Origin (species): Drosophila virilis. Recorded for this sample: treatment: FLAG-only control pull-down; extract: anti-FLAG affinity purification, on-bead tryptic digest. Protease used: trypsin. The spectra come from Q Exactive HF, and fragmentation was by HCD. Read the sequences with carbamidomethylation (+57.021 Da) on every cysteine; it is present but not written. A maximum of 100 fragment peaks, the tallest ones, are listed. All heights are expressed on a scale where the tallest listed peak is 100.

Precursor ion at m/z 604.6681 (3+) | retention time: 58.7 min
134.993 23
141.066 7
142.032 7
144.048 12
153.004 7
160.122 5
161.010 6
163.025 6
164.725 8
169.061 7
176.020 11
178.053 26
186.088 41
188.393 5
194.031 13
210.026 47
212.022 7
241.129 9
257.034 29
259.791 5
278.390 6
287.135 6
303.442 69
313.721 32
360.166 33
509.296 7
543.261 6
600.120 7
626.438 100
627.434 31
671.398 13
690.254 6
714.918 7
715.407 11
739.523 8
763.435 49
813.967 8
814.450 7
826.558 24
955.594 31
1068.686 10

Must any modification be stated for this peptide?
The answer is no.

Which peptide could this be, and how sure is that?
ANTPSSGELESIPLKIR
P(correct): 99%

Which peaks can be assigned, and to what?
626.438  y5
313.721  y5++
739.523  y6
826.558  y7
955.594  y8
1068.686  y9
671.398  y12++
714.918  y13++
763.435  y14++
509.296  y14+++
813.967  y15++
186.088  b2
287.135  b3
169.061  b2-NH3